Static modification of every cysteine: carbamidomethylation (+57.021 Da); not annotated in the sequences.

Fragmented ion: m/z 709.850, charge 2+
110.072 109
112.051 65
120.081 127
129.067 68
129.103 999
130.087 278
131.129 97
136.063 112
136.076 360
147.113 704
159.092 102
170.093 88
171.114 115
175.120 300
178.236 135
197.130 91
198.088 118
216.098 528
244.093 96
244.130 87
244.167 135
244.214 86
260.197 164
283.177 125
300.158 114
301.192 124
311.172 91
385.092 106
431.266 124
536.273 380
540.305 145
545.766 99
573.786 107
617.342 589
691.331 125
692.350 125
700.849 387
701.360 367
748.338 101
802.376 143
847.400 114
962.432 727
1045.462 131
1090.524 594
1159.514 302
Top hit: GGTLKDDDWGNIK
Match confidence: confident
Next best: none close
PTMs: none
Calculated mass: 1417.6838 Da
Matched intensity: 62%
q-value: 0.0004
Protein match: Ubiquitin carboxyl-terminal hydrolase 14 (Usp14, Q9JMA1)
Residues: 50-62
Order not shown by the fragments: G1-T3
Annotated peaks:
m/z 147.113: y1
m/z 260.197: y2
m/z 431.266: y4
m/z 617.342: y5
m/z 847.400: y7
m/z 962.432: y8
m/z 1090.524: y9
m/z 545.766: y9 2+
m/z 216.098: b3
m/z 802.376: b8
m/z 1045.462: b10
m/z 1159.514: b11
m/z 129.103: y1-H2O
m/z 130.087: y1-NH3
m/z 198.088: b3-H2O
m/z 311.172: b4-H2O
m/z 700.849: precursor-H2O 2+
m/z 244.130: int. KD
m/z 159.092: imm. W

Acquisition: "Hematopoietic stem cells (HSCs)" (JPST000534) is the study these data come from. The sample material stems from Mus musculus. The sample: material: hematopoietic stem cells. The digest was prepared with trypsin. MS instrument: Orbitrap Fusion Lumos.